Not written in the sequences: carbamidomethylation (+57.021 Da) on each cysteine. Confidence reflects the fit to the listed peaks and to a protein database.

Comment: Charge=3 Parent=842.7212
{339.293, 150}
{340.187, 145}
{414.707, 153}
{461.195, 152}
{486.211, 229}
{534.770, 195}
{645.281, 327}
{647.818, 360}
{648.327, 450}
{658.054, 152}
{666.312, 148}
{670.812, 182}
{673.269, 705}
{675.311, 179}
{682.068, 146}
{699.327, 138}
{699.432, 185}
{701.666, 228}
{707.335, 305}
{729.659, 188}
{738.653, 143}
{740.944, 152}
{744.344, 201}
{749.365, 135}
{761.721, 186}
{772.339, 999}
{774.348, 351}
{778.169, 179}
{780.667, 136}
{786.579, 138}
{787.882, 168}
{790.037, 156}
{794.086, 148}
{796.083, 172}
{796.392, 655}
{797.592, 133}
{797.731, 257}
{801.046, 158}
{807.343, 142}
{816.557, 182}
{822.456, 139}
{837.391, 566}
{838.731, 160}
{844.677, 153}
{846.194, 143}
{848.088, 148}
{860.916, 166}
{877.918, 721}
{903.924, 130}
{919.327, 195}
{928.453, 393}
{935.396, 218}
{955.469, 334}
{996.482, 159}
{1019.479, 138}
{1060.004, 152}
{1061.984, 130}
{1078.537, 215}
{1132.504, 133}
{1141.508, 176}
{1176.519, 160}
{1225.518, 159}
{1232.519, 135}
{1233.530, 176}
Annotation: [(955.469, "y9"), (534.770, "y10^2 +L"), (647.818, "y12^2 +PE"), (796.392, "y15^2 +PAE"), (877.918, "y16^2 +Y"), (1060.004, "y19^2 +QHV"), (673.269, "b5"), (772.339, "b6 +V"), (935.396, "b7 +Y"), (1232.519, "b10 +PAE"), (1061.984, "b18^2"), (1176.519, "b21^2 +SAA"), (787.882, "y15-NH3^2"), (1132.504, "b20-NH3^2"), (744.344, "a6"), (461.195, "internal YPAE"), (1233.530, "b10 M+1")]
Proposed peptide: FMEQHVYPAEPELQSHQASAAR 0.90
Modifications: none; Calculated monoisotopic mass: 2525.1758 Da; Precursor error: -13.4 ppm; Matched intensity: 38%; Bonds covered: 9 of 21; Precursor neutral mass: 2525.142 Da; Order taken from the database: F1-E3, Q4-H5, P8-E10, P11-E12, Q14-A18, S19-A21

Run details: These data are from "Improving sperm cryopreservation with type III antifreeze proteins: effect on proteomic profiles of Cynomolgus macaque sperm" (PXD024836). The proteins had been digested by trypsin. The instrument used was timsTOF Pro.